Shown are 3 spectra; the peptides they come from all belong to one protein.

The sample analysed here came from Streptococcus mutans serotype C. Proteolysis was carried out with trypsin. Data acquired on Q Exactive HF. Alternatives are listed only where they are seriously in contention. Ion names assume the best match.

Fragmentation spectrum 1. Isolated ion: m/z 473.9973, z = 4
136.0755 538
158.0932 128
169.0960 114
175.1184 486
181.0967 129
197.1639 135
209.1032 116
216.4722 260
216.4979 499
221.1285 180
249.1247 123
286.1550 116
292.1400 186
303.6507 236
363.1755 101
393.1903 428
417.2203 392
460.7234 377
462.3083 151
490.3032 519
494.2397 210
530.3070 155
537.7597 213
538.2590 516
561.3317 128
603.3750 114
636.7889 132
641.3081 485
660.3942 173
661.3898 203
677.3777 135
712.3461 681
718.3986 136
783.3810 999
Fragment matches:
ion	m/z
y1	175.1184
y3	393.1903
y4	494.2397
y5	641.3081
y6	712.3461
y7	783.3810
y8++	460.7234
y10++	537.7597
b4	490.3032
y1-NH3	158.0932
y12-H2O++	636.7889
a4	462.3083
int(HA)	209.1032
int(TF-CO)	221.1285
int(TF)	249.1247
int(PGH)	292.1400
int(PGHA)	363.1755
Shortlist:
- KITFLDTPGHAAFTSMR	99%

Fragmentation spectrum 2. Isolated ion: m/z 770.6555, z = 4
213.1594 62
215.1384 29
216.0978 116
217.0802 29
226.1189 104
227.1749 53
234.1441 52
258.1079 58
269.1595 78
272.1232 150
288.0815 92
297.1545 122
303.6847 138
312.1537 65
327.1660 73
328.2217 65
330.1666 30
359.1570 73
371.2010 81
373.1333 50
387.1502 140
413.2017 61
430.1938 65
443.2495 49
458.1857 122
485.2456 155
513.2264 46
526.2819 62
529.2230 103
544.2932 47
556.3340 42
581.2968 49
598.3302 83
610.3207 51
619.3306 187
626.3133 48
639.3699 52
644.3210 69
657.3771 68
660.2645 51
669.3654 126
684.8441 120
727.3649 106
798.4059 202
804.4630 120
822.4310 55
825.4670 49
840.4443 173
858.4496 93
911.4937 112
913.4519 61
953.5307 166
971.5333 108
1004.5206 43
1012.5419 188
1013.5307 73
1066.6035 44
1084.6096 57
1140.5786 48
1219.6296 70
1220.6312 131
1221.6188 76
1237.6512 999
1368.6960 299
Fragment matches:
ion	m/z
y2	234.1441
y3	371.2010
y4	485.2456
y5	598.3302
y6	669.3654
y7	798.4059
y8	911.4937
y9	1012.5419
y10	1140.5786
y11	1237.6512
y11++	619.3306
y12	1368.6960
y12++	684.8441
y17++	913.4519
b3	216.0978
b7	644.3210
b9	858.4496
b10	971.5333
b11	1084.6096
y5-NH3	581.2968
y11-H2O	1219.6296
y11-NH3	1220.6312
y11-H2O++	610.3207
b4-H2O	297.1545
b6-H2O	513.2264
b7-H2O	626.3133
b8-H2O	727.3649
b9-H2O	840.4443
b10-H2O	953.5307
b11-H2O	1066.6035
int(IV)	213.1594
int(IT)	215.1384
int(TD)	217.0802
int(PQ)	226.1189
int(IL)	227.1749
int(AAD)	258.1079
int(DGV)	272.1232
int(DDG)	288.0815
int(TDI-H2O)	312.1537
int(PQT)	327.1660
int(ITI)	328.2217
int(TDI)	330.1666
int(AADD)	373.1333
int(DDGV)	387.1502
int(DITI)	443.2495
Shortlist:
- GASVTDITILIVAADDGVMPQTIEAINHSK	99%

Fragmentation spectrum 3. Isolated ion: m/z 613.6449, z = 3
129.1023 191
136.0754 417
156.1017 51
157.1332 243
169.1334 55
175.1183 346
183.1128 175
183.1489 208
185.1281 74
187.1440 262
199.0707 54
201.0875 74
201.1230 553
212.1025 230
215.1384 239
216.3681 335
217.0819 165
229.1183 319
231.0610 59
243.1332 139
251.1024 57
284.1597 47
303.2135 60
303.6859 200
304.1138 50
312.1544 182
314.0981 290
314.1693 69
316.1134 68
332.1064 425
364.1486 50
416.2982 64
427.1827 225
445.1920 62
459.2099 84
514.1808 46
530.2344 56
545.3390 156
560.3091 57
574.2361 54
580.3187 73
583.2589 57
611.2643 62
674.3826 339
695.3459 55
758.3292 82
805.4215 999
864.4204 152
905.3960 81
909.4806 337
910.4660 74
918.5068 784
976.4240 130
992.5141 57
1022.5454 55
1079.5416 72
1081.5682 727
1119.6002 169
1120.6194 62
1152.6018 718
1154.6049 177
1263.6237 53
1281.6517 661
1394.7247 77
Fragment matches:
ion	m/z
y1	175.1183
y2	303.2135
y3	416.2982
y4	545.3390
y5	674.3826
y6	805.4215
y7	918.5068
y8	1081.5682
y9	1152.6018
y10	1281.6517
y11	1394.7247
b2	229.1183
b4	445.1920
b4-H2O	427.1827
a2	201.1230
int(TI-CO)	187.1440
int(DT-H2O)	199.0707
int(EA)	201.0875
int(TI)	215.1384
int(DT)	217.0819
int(DD)	231.0610
int(IE)	243.1332
int(DDT-H2O)	314.0981
int(IEA)	314.1693
int(DDT)	332.1064
int(EAY)	364.1486
int(DTIE)	459.2099
Imm-Y	136.0754
Shortlist:
- IDDTIEAYIMEEIKR	99%

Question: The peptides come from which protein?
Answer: Translation initiation factor IF-2 (infB, Q8DVP9).

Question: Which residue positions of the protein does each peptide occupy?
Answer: KITFLDTPGHAAFTSMR (468-484), GASVTDITILIVAADDGVMPQTIEAINHSK (487-516), IDDTIEAYIMEEIKR (902-916).

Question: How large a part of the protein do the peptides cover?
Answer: Of the 916 residues in the protein, the peptides cover 62, or 7%.